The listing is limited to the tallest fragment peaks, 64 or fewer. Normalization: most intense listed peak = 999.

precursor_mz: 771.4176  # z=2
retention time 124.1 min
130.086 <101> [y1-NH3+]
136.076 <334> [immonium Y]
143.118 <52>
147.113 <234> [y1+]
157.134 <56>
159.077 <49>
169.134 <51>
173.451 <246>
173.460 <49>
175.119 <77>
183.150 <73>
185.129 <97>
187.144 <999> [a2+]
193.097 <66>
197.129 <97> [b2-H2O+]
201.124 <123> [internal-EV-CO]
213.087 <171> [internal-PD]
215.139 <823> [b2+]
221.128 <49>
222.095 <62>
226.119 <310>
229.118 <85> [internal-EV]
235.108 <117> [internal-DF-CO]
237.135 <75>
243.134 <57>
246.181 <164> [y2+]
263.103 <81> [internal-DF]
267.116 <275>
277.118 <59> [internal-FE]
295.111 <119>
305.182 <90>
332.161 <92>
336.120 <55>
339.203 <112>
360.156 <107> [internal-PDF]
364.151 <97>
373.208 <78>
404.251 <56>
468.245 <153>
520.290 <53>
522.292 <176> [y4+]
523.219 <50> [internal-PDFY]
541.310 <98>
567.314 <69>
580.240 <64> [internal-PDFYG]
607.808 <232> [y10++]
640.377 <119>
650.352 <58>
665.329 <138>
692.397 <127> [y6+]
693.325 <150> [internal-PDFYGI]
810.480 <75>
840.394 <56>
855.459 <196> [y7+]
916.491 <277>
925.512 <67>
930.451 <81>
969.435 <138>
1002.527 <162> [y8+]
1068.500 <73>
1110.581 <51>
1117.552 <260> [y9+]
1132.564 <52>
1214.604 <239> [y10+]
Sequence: TLLPDFYGIFEVK (prob. 0.99)
Chemical formula: C76H112N14O20
Calculated mass: 1540.8177 Da
Precursor mass error: +1.9 ppm
Intensity explained: 57%
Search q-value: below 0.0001
Protein: Uncharacterized protein (FN1188, Q8REC1)
Species: Fusobacterium nucleatum
Observed mass: 1540.821 Da
Stretches of unproven order: T1-L2, G8-I9, F10-E11

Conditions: Source organism: Fusobacterium nucleatum subsp. nucleatum ATCC 23726. The sample: strain: ATCC 23726; material: cells; genome: NZ_CP028109.1. Protein cleavage by trypsin. Setup: Orbitrap Fusion, HCD.